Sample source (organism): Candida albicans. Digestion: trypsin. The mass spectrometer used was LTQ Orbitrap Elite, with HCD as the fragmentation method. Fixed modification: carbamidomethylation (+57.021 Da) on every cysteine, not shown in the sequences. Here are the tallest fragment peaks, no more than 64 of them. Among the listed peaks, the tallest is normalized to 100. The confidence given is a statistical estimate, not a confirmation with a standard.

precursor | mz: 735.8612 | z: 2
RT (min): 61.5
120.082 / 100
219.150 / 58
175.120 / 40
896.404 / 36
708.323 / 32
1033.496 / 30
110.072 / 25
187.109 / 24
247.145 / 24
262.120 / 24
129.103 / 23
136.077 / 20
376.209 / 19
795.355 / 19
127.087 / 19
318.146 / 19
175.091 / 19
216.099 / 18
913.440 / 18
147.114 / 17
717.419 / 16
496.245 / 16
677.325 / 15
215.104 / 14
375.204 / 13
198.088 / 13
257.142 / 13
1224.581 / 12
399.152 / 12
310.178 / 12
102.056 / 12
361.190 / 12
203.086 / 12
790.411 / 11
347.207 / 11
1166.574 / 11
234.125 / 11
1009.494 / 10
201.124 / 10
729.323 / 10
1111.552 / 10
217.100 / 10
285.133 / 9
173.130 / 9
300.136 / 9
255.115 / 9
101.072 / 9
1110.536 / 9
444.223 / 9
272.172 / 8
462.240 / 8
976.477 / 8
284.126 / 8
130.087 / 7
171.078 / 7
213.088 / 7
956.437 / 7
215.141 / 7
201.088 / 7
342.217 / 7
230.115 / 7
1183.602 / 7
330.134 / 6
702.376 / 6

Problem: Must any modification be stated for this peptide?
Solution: No, nothing to report.

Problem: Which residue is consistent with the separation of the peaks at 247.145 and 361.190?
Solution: The residue matching the gap of 114.045 is asparagine (N), residue mass 114.043.

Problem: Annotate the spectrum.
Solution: 147.114 y1, 310.178 y2, 496.245 y4, 708.323 y6, 795.355 y7, 896.404 y8, 1009.494 y9, 1110.536 y10, 1224.581 y11, 247.145 b2, 361.190 b3, 462.240 b4, 129.103 y1-H2O, 130.087 y1-NH3, 444.223 b4-H2O, 219.150 a2, 399.152 int PDGE, 102.056 E immonium, 120.082 F immonium, 136.077 Y immonium

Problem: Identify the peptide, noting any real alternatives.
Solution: FVNTLTSPDGEYK, probability 99%

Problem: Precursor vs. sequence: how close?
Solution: By calculation the m/z is 735.8592, which means an error of +2.7 ppm.

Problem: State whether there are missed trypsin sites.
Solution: Zero missed sites.